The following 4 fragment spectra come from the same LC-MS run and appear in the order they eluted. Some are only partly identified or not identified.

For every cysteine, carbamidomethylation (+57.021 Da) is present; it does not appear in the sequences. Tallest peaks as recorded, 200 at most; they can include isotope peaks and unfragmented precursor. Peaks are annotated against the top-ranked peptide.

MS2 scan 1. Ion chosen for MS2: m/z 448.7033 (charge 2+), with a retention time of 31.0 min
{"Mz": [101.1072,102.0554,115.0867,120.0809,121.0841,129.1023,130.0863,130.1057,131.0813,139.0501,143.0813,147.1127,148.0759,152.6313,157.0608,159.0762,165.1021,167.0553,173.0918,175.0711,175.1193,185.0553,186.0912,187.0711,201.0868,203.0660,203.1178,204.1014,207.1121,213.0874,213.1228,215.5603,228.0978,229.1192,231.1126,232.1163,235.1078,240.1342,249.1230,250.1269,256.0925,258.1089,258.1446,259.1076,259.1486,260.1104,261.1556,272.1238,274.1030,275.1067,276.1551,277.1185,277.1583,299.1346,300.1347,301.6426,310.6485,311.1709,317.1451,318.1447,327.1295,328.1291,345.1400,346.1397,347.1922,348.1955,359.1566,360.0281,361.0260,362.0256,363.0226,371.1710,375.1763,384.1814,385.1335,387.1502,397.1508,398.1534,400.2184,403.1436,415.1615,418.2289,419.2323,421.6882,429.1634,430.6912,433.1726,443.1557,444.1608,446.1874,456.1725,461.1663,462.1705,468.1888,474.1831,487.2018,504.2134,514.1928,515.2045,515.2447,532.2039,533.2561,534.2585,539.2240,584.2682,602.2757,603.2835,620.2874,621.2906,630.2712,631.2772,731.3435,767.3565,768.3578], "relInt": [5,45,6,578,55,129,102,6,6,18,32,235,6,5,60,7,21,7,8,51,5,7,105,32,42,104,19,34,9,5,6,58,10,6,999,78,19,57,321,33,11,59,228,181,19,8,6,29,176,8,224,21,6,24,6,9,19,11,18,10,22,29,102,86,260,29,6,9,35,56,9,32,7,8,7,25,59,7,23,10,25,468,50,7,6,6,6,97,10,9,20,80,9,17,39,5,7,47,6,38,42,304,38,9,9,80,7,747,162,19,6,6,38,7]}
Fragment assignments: 101.1072 [immonium K] | 102.0554 [a1] | 115.0867 [internal AA-CO] | 120.0809 [immonium F] | 121.0841 [immonium F isotope] | 129.1023 [y1-H2O] | 130.0863 [y1-NH3] | 130.1057 [y1-H2O isotope] | 143.0813 [internal AA] | 147.1127 [y1] | 159.0762 [internal DA-CO] | 173.0918 [internal AE-CO] | 175.0711 [internal SD-CO] | 185.0553 [internal SD-H2O] | 187.0711 [internal DA] | 201.0868 [internal AE] | 203.0660 [internal SD] | 207.1121 [internal FS-CO] | 235.1078 [internal FS] | 249.1230 [a2] | 250.1269 [a2 isotope] | 256.0925 [internal SDA-H2O] | 258.1089 [internal DAA] | 258.1446 [y2-H2O] | 259.1076 [b2-H2O] | 259.1486 [y2-H2O isotope] | 260.1104 [b2-H2O isotope] | 272.1238 [internal AAE] | 274.1030 [internal SDA] | 275.1067 [internal SDA isotope] | 276.1551 [y2] | 277.1185 [b2] | 277.1583 [y2 isotope] | 301.6426 [y6-H2O^2+] | 310.6485 [y6^2+] | 345.1400 [internal SDAA] | 347.1922 [y3] | 348.1955 [y3 isotope] | 375.1763 [y7-H2O^2+] | 384.1814 [y7^2+] | 387.1502 [internal DAAE] | 400.2184 [y4-H2O] | 418.2289 [y4] | 419.2323 [y4 isotope] | 461.1663 [b4-H2O] | 462.1705 [b4-H2O isotope] | 515.2447 [y5-H2O] | 532.2039 [b5-H2O] | 533.2561 [y5] | 534.2585 [y5 isotope] | 602.2757 [y6-H2O] | 603.2835 [y6-H2O isotope] | 620.2874 [y6] | 621.2906 [y6 isotope] | 767.3565 [y7] | 768.3578 [y7 isotope]
Sequence: EFSDAAEK
Certainty: near certain, 99%
Mods: none; Neutral mass: 895.392 Da

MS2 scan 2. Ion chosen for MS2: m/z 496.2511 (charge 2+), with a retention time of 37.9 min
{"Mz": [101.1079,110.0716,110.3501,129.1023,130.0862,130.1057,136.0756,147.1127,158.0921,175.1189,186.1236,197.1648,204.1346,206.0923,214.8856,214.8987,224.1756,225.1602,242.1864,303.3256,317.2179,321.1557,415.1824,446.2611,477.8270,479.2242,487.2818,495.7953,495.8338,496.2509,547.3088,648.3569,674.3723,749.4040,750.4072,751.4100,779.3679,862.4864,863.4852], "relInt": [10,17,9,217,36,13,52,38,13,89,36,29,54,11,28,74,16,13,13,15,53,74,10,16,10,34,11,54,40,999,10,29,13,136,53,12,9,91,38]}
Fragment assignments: -
Sequence: none found
Neutral mass: 990.488 Da
Some peaks fit a peptide that may have been co-isolated: KLTTTELGK [z=2] - 147.1127 [y1] | 204.1346 [y2] | 242.1864 [b2] | 317.2179 [y3] | 446.2611 [y4] | 547.3088 [y5] | 648.3569 [y6] | 674.3723 [b6] | 749.4040 [y7] | 862.4864 [y8]

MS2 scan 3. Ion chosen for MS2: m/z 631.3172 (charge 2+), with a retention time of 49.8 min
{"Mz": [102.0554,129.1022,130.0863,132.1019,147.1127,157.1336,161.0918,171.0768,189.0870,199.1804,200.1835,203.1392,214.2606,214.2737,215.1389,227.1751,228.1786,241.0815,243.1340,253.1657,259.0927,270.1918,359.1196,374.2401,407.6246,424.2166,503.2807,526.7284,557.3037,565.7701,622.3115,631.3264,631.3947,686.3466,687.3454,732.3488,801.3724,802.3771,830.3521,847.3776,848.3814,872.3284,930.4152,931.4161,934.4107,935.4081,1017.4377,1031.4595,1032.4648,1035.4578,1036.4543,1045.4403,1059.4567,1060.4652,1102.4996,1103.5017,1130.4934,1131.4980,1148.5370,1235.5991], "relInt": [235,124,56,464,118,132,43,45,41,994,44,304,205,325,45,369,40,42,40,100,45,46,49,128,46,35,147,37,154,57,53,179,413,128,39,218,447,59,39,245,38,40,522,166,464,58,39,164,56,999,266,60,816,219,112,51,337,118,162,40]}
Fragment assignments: -
Sequence: no reliable match
Neutral mass: 1260.620 Da
Some peaks fit a peptide that may have been co-isolated: IRTGEEDEEAI [z=2] - 132.1019 [y1] | 203.1392 [y2] | 270.1918 [b2] | 557.3037 [b5] | 686.3466 [b6] | 801.3724 [b7] | 930.4152 [b8] | 1059.4567 [b9] | 1130.4934 [b10]

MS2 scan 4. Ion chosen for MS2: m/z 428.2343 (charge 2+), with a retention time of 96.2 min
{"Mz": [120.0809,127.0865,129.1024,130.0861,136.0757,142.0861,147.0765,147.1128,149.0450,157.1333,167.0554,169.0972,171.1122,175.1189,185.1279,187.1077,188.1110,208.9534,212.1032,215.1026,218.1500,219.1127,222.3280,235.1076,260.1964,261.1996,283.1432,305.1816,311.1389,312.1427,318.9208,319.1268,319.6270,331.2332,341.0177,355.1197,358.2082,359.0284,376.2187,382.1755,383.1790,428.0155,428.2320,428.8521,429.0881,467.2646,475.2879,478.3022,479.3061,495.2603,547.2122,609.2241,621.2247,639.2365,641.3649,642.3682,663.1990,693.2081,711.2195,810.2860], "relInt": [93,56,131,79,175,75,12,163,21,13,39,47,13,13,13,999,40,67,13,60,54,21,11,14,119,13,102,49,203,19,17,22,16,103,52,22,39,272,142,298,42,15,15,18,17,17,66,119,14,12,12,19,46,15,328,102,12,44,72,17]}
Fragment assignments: 120.0809 [immonium F] | 129.1024 [y1-H2O] | 130.0861 [y1-NH3] | 136.0757 [immonium Y] | 147.1128 [y1] | 157.1333 [internal AI-CO] | 185.1279 [internal AI] | 187.1077 [a2] | 188.1110 [a2 isotope] | 215.1026 [b2] | 219.1127 [internal FA] | 260.1964 [y2] | 261.1996 [y2 isotope] | 283.1432 [internal YF-CO] | 311.1389 [internal YF] | 312.1427 [internal YF isotope] | 331.2332 [y3] | 382.1755 [internal YFA] | 383.1790 [internal YFA isotope] | 428.2320 [parent^2+] | 478.3022 [y4] | 479.3061 [y4 isotope] | 495.2603 [internal YFAI] | 641.3649 [y5] | 642.3682 [y5 isotope]
Sequence: DVYFAIK
Certainty: very likely, 85%
Mods: none; Neutral mass: 854.454 Da

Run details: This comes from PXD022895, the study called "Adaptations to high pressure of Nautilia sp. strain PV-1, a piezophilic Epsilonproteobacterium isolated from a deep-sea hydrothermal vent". The sample originates from Nautilia sp. PV-1. Recorded for this sample: strain: PV-1; material: cells; genome: NZ_CP026530. The peptides come from proteins digested with trypsin. Data acquired on Q Exactive HF.